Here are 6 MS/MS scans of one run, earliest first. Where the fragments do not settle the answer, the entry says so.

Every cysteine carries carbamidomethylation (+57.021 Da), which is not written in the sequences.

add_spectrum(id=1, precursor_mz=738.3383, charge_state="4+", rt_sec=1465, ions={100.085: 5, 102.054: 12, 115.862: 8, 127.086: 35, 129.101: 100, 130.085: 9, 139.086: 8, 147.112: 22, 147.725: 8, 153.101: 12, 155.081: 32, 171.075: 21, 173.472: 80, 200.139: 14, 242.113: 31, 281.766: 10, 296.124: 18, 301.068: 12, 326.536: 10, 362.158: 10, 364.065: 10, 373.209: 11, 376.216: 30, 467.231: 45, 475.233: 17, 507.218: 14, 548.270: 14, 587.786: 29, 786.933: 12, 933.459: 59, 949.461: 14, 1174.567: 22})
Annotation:
  147.112 y1 +K
  376.216 y4 +TGA
  548.270 y6 +GD
  933.459 y10
  467.231 y10^2
  1174.567 y13 +P(ox)GA
  587.786 y13^2
  155.081 b2 +GP
  242.113 b3 +S
  129.101 y1-H2O
  130.085 y1-NH3
  200.139 y2-H2O
  507.218 b6-NH3
  127.086 a2
  171.075 internal GP(ox)
  102.054 immonium E
Hits:
1) GPSGPQGP(ox)GGP(ox)P(ox)GP(ox)KGNSGEP(ox)GAP(ox)GSKGDTGAK (outside chance, 10%)
2) GPSGP(ox)QGP(ox)GGP(ox)P(ox)GPKGNSGEP(ox)GAP(ox)GSKGDTGAK (outside chance, 10%)
3) GPSGP(ox)QGP(ox)GGPP(ox)GP(ox)KGNSGEP(ox)GAP(ox)GSKGDTGAK (outside chance, 10%)
Precursor neutral mass: 2949.324 Da

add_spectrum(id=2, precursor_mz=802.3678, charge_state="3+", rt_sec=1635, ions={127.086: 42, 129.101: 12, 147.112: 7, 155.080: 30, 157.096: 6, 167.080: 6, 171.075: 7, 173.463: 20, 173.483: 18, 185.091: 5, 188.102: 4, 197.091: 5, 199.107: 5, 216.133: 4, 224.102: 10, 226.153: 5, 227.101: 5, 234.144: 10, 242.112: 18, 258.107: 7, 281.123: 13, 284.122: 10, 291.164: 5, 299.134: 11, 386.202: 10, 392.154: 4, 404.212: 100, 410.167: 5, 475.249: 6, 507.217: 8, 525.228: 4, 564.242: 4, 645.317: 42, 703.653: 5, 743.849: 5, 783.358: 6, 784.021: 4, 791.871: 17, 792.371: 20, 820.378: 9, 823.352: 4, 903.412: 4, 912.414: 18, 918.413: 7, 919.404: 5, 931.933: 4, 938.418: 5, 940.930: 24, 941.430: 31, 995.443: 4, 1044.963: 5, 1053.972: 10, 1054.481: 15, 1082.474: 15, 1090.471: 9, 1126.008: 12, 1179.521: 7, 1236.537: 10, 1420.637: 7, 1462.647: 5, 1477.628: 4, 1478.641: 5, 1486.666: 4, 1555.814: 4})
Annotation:
  147.112 y1 +K
  234.144 y2 +S
  291.164 y3 +G
  404.212 y4 +P(ox)
  475.249 y5 +A
  645.317 y7 +P(ox)G
  918.413 y10 +SGE
  941.430 y21^2
  1053.972 y23^2 +PQ
  1126.008 y25^2 +SG
  783.358 y26^3 +P
  155.080 b2 +GP
  242.112 b3 +S
  299.134 b4 +G
  129.101 y1-H2O
  216.133 y2-H2O
  386.202 y4-H2O
  224.102 b3-H2O
  281.123 b4-H2O
  507.217 b6-NH3
  564.242 b7-NH3
  127.086 a2
  157.096 internal PS-CO
  167.080 internal PS-H2O
  171.075 internal GP(ox)
  185.091 internal PS
  199.107 internal P(ox)P(ox)-CO
  226.153 internal PK
  227.101 internal P(ox)P(ox)
  258.107 internal P(ox)GS
  284.122 internal GP(ox)P(ox)
  1054.481 y23^2 iso1
Hits:
1) GPSGPQGP(ox)GGP(ox)P(ox)GPKGNSGEP(ox)GAP(ox)GSK (outside chance, 15%)
2) GPSGPQGP(ox)GGPP(ox)GP(ox)KGNSGEP(ox)GAP(ox)GSK (outside chance, 15%)
Precursor neutral mass: 2404.082 Da

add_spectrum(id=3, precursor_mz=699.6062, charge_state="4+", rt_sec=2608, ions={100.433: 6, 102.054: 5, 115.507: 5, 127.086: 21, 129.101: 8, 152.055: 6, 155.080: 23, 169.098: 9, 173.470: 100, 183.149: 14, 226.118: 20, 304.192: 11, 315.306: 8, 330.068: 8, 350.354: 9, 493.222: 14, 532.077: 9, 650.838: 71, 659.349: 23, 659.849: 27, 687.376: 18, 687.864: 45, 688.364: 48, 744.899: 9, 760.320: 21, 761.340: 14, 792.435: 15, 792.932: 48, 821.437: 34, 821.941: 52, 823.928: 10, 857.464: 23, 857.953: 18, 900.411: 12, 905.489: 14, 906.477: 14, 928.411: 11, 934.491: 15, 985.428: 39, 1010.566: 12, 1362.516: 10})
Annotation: no assignments
Hits: no reliable match
Precursor neutral mass: 2794.396 Da

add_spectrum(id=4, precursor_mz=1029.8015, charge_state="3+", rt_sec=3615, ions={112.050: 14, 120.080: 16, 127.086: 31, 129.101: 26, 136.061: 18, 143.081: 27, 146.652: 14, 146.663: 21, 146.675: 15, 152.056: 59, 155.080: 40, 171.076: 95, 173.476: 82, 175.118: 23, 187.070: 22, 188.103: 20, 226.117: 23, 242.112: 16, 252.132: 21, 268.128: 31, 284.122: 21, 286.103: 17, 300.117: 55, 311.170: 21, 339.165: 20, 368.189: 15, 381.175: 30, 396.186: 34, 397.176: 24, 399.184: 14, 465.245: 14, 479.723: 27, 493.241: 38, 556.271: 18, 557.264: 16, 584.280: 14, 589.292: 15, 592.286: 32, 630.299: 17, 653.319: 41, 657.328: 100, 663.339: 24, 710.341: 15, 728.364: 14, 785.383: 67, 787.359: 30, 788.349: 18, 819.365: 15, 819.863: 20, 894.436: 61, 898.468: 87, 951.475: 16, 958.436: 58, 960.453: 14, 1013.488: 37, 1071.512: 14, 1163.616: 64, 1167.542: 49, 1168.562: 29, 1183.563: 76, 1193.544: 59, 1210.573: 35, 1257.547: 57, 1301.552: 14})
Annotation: no assignments
Hits: no reliable match
Precursor neutral mass: 3086.383 Da

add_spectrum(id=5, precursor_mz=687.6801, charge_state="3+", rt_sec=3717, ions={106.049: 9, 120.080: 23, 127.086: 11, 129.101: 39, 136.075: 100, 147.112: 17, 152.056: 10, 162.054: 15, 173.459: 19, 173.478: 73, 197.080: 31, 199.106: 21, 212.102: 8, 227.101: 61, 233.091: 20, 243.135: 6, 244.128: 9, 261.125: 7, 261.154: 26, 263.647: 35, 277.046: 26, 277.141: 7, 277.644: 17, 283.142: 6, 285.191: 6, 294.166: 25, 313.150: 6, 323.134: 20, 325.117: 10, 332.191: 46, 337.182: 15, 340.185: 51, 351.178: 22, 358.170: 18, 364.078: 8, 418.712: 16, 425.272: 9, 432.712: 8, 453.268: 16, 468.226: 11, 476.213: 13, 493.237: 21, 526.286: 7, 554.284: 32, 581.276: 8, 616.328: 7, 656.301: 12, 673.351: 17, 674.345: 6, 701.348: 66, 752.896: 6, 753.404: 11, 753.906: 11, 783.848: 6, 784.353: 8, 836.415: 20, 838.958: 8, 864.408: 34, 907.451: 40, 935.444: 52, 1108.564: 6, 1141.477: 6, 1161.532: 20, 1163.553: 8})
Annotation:
  147.112 y1 +K
  261.154 y2 +N
  935.444 y8
  468.226 y8^2
  285.191 b3 +KGV
  864.408 b8
  129.101 y1-H2O
  244.128 y2-NH3
  836.415 a8
  120.080 immonium F
  136.075 immonium Y
Hits:
1) KGVDETYAFLTM(ox)TPDINK at M+2 (uncertain, 40%)
2) KGVDETYAFLTMTP(ox)DINK at M+2 (outside chance, 5%)
Precursor neutral mass: 2060.018 Da (M+2 peak)

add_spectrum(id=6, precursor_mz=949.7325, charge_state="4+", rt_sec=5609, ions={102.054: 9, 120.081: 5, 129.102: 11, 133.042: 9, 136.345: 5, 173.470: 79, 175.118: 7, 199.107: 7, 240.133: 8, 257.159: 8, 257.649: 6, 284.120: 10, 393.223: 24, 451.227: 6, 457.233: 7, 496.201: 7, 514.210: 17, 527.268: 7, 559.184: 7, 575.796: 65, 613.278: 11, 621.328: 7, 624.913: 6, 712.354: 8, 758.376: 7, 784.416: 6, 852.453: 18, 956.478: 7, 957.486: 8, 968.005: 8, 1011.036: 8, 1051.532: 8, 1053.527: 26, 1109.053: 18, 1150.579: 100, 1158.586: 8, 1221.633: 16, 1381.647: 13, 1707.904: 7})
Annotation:
  175.118 y1 +R
  393.223 y3 +FA
  621.328 y5 +ID
  956.478 y8 +TAY
  1053.527 y9 +P
  527.268 y9^2
  1150.579 y10 +P
  575.796 y10^2
  1381.647 y12 +CA
  257.159 b2 +KQ
  852.453 b16^2
  1109.053 b21^2
  1158.586 b22^2 +V
  240.133 b2-NH3
  199.107 internal PT
  284.120 internal PAD
  514.210 internal PADTE
  613.278 internal PADTEV
  102.054 immonium E
  120.081 immonium F
  133.042 immonium C(cam)
  957.486 y8 iso1
Hits:
1) KQS(ph)LGELIGTLNAAKVPADTEVVCAPPTAYIDFAR (favoured, 65%)
2) KQSLGELIGT(ph)LNAAKVPADTEVVCAPPTAYIDFAR (outside chance, 20%)
Precursor neutral mass: 3794.901 Da

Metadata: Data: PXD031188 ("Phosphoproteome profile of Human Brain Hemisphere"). Organism(s): Homo sapiens. Sample details: material: brain, cerebellar vermis; hemisphere: right; extract: TiO2 phosphopeptide enrichment. Digestion protease: trypsin. Instrument: Orbitrap Fusion (fragmentation by HCD).